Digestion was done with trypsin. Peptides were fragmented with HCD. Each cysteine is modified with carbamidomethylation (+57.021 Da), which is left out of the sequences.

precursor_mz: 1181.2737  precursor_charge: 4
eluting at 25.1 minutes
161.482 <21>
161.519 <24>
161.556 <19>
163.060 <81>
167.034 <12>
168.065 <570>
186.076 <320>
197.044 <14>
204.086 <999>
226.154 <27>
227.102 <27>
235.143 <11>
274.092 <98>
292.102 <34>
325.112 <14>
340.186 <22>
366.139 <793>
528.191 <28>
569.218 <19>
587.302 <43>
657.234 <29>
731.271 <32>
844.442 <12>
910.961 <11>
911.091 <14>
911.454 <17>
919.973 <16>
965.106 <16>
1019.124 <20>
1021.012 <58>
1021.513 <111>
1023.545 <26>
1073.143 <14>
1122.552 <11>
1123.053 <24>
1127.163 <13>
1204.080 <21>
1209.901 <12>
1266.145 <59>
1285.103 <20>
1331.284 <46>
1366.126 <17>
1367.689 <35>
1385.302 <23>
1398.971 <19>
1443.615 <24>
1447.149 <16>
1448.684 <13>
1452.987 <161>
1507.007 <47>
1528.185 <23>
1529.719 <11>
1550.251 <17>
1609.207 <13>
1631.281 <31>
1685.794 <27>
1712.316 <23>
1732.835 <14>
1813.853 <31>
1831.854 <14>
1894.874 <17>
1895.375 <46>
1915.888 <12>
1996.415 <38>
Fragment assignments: none made
Peptide call: no confident match